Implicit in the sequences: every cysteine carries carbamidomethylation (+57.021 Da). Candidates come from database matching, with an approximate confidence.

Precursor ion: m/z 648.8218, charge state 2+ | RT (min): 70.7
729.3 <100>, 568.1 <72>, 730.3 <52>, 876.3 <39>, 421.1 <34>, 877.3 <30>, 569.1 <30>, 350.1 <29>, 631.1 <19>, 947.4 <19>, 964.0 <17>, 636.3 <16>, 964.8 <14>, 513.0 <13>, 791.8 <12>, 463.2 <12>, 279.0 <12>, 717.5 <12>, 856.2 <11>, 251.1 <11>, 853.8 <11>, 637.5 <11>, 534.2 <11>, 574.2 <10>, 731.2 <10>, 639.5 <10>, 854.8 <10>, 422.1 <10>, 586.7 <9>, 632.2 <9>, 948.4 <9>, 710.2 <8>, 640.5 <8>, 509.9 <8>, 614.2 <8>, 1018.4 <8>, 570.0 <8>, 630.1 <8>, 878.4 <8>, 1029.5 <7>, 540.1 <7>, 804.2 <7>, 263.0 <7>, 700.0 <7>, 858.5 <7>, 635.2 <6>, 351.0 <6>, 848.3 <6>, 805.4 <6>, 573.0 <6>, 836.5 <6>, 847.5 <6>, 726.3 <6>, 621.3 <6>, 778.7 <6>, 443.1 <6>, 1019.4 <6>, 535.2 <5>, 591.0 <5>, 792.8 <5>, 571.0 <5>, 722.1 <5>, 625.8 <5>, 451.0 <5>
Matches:
1) DYAAFPASWLR [almost certain, 99%]
Modifications: none
Calculated mass: 1295.6299 Da
Error: -0.6 ppm
Order not shown by the fragments: D1-Y2, P6-R11
Fragment assignments:
* 729.3 = y6
* 568.1 = b5
* 730.3 = y6+i
* 876.3 = y7
* 421.1 = b4
* 569.1 = b5+i
* 350.1 = b3
* 947.4 = y8
* 279.0 = b2
* 251.1 = a2
* 422.1 = b4+i
* 948.4 = y8+i
* 509.9 = y9(2+)
* 1018.4 = y9
* 351.0 = b3+i
* 1019.4 = y9+i

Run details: The enzyme used for digestion was trypsin. How were the ions fragmented? By CID. MS2 resolution: low (0.5 m/z tolerance).